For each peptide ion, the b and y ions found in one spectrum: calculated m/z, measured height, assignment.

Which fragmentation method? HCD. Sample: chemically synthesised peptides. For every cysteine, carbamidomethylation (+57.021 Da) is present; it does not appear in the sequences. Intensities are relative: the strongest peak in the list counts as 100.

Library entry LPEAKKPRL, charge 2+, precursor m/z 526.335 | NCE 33
385.2558 8 y3
421.2664 7 y7^2
469.7927 100 y8^2
513.3508 9 y4
641.4457 7 y5
712.4828 19 y6
841.5254 16 y7
938.5782 8 y8

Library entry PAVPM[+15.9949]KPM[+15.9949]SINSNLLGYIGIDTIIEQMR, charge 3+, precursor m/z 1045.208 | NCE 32
169.0972 94 b2
175.1190 27 y1
268.1656 68 b3
306.1594 12 y2
365.2183 4 b4
434.2180 15 y3
512.2537 8 b5
563.2606 13 y4
599.8016 5 b11^2
640.3487 8 b6
643.3176 3 b12^2
676.3447 20 y5
700.3391 20 b13^2
756.8811 16 b14^2
789.4287 14 y6
841.9338 6 b16^2
890.4764 33 y7
923.4655 4 b17^2
1005.5034 45 y8
1008.5182 8 b19^2
1118.5874 18 y9
1175.6089 100 y10
1288.6930 39 y11
1451.7562 13 y12
1508.7777 45 y13
1621.8618 15 y14

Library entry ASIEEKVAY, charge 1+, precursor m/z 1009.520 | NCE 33
159.0764 2 b2
182.0812 1 y1
253.1183 1 y2
272.1605 8 b3
352.1867 1 y3
401.2031 35 b4
480.2816 21 y4
530.2457 38 b5
609.3243 8 y5
658.3406 22 b6
738.3668 3 y6
757.4091 100 b7
828.4462 35 b8

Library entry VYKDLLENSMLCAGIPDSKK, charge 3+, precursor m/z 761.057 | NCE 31
147.1128 29 y1
263.1390 5 b2
275.2078 6 y2
287.6634 3 y5^2
362.2398 18 y3
477.2667 3 y4
488.2500 16 y9^2
506.2609 5 b4
531.7769 9 b9^2
544.7921 5 y10^2
574.3195 100 y5
597.2972 4 b10^2
619.3450 7 b5
687.4036 6 y6
732.4291 7 b6
744.4250 36 y7
815.4622 32 y8
831.9131 3 y15^2
861.4716 5 b7
945.9686 5 y17^2
975.4928 44 y9
1010.0161 10 y18^2
1062.5466 11 b9
1088.5769 21 y10
1091.5477 4 y19^2
1193.5870 8 b10
1219.6173 4 y11
1306.6494 8 y12
1306.6711 8 b11
1594.7604 3 b14

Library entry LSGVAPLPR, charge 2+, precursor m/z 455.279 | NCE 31
175.1190 18 y1
201.1234 43 b2
241.6579 9 y4^2
258.1448 14 b3
272.1717 13 y2
277.1765 8 y5^2
357.2133 5 b4
385.2558 6 y3
428.2504 6 b5
482.3085 100 y4
553.3456 90 y5
652.4141 8 y6
709.4355 85 y7
796.4676 70 y8

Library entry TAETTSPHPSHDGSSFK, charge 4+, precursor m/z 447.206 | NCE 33
147.1128 37 y1
173.0921 94 b2
294.1812 10 y2
302.1347 7 b3
366.8369 8 y10^3
389.1799 13 y7^2
399.1879 19 y11^3
428.1985 13 y12^3
432.6960 6 y8^2
481.2223 60 y9^2
495.5637 5 y14^3
525.2667 33 y5
549.7518 48 y10^2
598.2782 56 y11^2
640.2937 28 y6
641.7942 28 y12^2
692.3180 32 y13^2
742.8419 38 y14^2
777.3526 13 y7
807.3632 6 y15^2
864.3846 12 y8
961.4374 100 y9
1195.5491 7 y11

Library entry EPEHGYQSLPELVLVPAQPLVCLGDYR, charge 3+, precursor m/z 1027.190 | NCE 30
175.1190 5 y1
227.1026 39 b2
338.1823 46 y2
464.6934 1 b8^2
493.2041 1 b4
510.2307 6 y4
521.2354 5 b9^2
546.7789 4 y9^2
569.7618 7 b10^2
623.3148 4 y5
634.2831 31 b11^2
690.8251 33 b12^2
694.8532 10 y12^2
713.2889 5 b6
740.3594 19 b13^2
744.3874 2 y13^2
783.3454 12 y6
796.9014 4 b14^2
841.3475 5 b7
882.4138 7 y7
928.3795 5 b8
995.4979 5 y8
1041.4636 37 b9
1092.5507 59 y9
1220.6093 5 y10
1267.5590 11 b11
1291.6464 5 y11
1380.6431 5 b12
1388.6991 100 y12
1479.7114 6 b13
1487.7675 8 y13
1592.7955 3 b14
1600.8516 2 y14
1691.8639 3 b15

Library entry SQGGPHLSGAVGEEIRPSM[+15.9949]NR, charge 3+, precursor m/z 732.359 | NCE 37
175.1190 54 y1
216.0979 49 b2
273.1194 9 b3
289.1619 10 y2
330.1408 13 b4
445.2373 27 y7^2
509.7585 13 y8^2
564.2525 42 b6
620.2820 37 y5
652.3248 12 y11^2
677.3365 37 b7
716.3541 29 y13^2
759.8701 100 y14^2
764.3686 16 b8
788.3973 9 b16^2
816.4121 54 y15^2
821.3900 12 b9
884.9416 20 y16^2
892.4272 22 b10
933.4680 11 y17^2
990.4894 15 y19^2
991.4955 19 b11
1177.5596 10 b13

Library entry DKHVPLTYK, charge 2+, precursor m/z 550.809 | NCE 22
147.1128 7 y1
244.1292 39 b2
310.1761 6 y2
381.1881 12 b3
411.2238 3 y3
429.2476 100 y7^2
477.7558 3 b8^2
480.2565 39 b4
493.2951 69 y8^2
621.3607 64 y5
690.3933 3 b6
720.4291 37 y6
791.4410 4 b7
857.4880 71 y7
954.5043 6 b8

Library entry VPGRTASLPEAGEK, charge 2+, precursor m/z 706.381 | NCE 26
147.1128 48 y1
197.1284 4 b2
276.1554 14 y2
333.1768 49 y3
404.2140 86 y4
410.2510 9 b4
504.7773 12 b10^2
511.2987 4 b5
533.2566 3 y5
540.2958 12 b11^2
568.8066 8 b12^2
582.3358 6 b6
608.3200 19 y12^2
630.3093 98 y6
633.3279 35 b13^2
656.8464 98 y13^2
669.3679 11 b7
743.3934 11 y7
782.4519 100 b8
830.4254 6 y8
879.5047 3 b9
901.4625 5 y9
1002.5102 9 y10
1008.5472 63 b10
1079.5844 27 b11
1136.6058 18 b12
1215.6328 7 y12
1265.6484 44 b13

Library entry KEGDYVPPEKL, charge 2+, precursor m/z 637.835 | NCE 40
132.1019 2 y1
258.1448 13 b2
260.1969 38 y2
315.1663 6 b3
389.2395 5 y3
395.1925 1 b7^2
430.1932 16 b4
486.2922 25 y4
583.3450 100 y5
593.2566 14 b5
692.3250 38 b6
789.3777 3 b7
886.4305 1 b8
1015.4731 3 b9
1017.5251 1 y9
1146.5677 1 y10

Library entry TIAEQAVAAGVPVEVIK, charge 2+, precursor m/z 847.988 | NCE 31
147.1128 5 y1
215.1390 25 b2
260.1969 10 y2
286.1761 17 b3
359.2653 9 y3
415.2187 10 b4
456.2816 2 y9^2
488.3079 13 y4
543.2773 5 b5
587.3763 2 y5
614.3144 15 b6
684.4291 100 y6
713.3828 5 b7
783.4974 10 y7
784.4199 3 b8
840.5189 51 y8
855.4570 2 b9
911.5560 47 y9
982.5931 80 y10
1011.5469 1 b11
1081.6616 39 y11
1152.6987 25 y12
1280.7573 7 y13
1409.7998 3 y14
1480.8369 5 y15

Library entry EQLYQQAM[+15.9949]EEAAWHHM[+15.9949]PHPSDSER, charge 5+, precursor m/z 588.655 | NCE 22
258.1085 8 b2
345.6563 6 y6^2
371.1925 9 b3
534.2559 6 b4
558.5794 17 y14^3
601.5936 14 y15^3
644.6078 59 y16^3
662.3144 18 b5
672.6173 9 b16^3
693.6196 100 y17^3
717.2986 54 y18^3
759.9849 23 y19^3
790.3730 12 b6

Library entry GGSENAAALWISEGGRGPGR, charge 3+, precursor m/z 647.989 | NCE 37
115.0502 2 b2
175.1190 25 y1
202.0822 10 b3
300.1722 9 y6^2
328.6830 17 y7^2
329.1932 7 y3
331.1248 7 b4
386.2146 17 y4
436.7203 5 y9^2
493.2623 13 y10^2
586.3020 60 y11^2
642.8440 46 y12^2
656.3587 11 y7
678.3625 73 y13^2
713.8811 100 y14^2
749.3997 54 y15^2
785.4012 5 y8
806.4211 61 y16^2
870.9424 13 y17^2
872.4333 16 y9
914.4584 7 y18^2
985.5174 6 y10
1171.5967 8 y11